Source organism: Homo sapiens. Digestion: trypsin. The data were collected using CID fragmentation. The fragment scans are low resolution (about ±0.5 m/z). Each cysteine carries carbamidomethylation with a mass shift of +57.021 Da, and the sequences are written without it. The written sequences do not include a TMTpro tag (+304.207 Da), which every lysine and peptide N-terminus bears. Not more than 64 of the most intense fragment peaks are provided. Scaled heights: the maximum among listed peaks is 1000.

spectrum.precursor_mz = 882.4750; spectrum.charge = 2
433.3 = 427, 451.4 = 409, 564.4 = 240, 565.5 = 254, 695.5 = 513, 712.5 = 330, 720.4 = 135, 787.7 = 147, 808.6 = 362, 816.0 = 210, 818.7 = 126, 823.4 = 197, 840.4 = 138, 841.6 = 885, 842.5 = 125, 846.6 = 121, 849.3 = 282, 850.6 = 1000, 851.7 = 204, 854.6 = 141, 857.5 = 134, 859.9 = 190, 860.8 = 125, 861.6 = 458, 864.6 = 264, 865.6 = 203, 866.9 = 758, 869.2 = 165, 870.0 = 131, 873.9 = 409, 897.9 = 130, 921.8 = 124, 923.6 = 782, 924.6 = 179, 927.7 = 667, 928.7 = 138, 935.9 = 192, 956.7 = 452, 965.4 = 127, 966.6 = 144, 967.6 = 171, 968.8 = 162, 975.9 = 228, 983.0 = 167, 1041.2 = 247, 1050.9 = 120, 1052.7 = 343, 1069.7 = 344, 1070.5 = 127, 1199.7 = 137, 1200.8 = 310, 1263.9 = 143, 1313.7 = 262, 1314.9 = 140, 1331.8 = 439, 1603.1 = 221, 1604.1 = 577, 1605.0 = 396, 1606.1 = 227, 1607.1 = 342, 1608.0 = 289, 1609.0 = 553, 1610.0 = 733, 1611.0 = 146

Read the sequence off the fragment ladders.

The neutral mass is 1762.935 Da for the 2+ precursor at m/z 882.4750.

Series: y; read from: C-terminus; start: water plus a proton (19.018):
y1 451.4: +432.4 = K(+304.21)
y2 565.5: +114.1 = N
y3 712.5: +147.0 = F
y4 841.6: +129.1 = E
y5 956.7: +115.1 = D
y6 1069.7: +113.0 = L/I
y7 1200.8: +131.1 = M
y8 1331.8: +131.0 = M
From the last y ion to the intact peptide (MH+): 432.1 = Q with the terminal +304.21

b series read N-terminus first; origin at a proton (1.007):
b1 433.3: +432.3 = Q with the terminal +304.21
b2 564.4: +131.1 = M
b3 695.5: +131.1 = M
b4 808.6: +113.1 = L/I
b5 923.6: +115.0 = D
b7 1199.7: +276.1 = possibly E + F, or E + M(+15.99), or L/I + Y
b8 1313.7: +114.0 = N
End of the b ladder to MH+ - H2O: 432.2 = K(+304.21)

The peptide matched here is QMMIDEFNK; its mass is calculated as 1762.924 Da. Note that the steps do not separate L from I.

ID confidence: high, 99%
Fragment matches: 841.6 = y4 | 923.6 = b5 | 695.5 = b3 | 956.7 = y5 | 1331.8 = y8 | 433.3 = b1 | 451.4 = y1 | 873.9 = parent-H2O^2+ | 808.6 = b4 | 1069.7 = y6 | 1052.7 = b6 or y6-NH3 | 712.5 = y3 | 1200.8 = y7 | 1313.7 = b8 | 565.5 = y2 | 564.4 = b2 | 924.6 = b5 13C | 1314.9 = b8 13C | 1199.7 = b7 | 1070.5 = y6 13C | 842.5 = y4 13C